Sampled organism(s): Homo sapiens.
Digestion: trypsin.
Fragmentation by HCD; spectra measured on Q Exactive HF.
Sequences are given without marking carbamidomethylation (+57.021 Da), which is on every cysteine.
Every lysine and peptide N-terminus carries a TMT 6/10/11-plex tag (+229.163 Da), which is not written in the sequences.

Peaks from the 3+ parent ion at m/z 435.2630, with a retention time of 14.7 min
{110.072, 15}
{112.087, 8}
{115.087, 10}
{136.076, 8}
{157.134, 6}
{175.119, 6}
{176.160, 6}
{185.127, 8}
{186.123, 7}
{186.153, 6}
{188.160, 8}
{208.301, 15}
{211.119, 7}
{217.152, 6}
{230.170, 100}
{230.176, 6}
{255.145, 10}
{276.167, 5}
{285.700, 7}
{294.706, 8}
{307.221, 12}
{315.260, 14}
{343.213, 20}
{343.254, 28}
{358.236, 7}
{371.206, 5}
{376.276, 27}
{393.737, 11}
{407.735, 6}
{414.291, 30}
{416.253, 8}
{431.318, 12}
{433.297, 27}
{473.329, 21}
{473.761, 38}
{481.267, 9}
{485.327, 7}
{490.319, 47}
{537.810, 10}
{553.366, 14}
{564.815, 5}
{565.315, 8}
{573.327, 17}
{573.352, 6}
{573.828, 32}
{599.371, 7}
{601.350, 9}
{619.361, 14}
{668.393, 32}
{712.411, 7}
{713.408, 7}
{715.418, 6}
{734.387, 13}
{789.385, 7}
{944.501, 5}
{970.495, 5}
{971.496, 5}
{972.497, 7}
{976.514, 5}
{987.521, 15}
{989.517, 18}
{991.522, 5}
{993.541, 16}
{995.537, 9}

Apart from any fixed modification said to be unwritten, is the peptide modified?
Modifications to report: none.

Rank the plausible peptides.
IARDEGGK - 99%

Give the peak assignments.
112.087 -> imm R-NH3, 217.152 -> y2++, 230.170 -> cleaved tag, 285.700 -> b3++, 315.260 -> a1, 343.213 -> b4++, 343.254 -> b1, 376.276 -> y1, 407.735 -> b5++, 414.291 -> b2, 433.297 -> y2, 481.267 -> y7++, 490.319 -> y3, 553.366 -> b3-NH3, 601.350 -> y4-H2O, 619.361 -> y4, 668.393 -> b4-NH3, 734.387 -> y5, 944.501 -> y7-NH3

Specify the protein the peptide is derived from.
ADP/ATP translocase 2 (SLC25A5, P05141), residues 261 to 268.

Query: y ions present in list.
y1, y2, y3, y4, y5 and y7.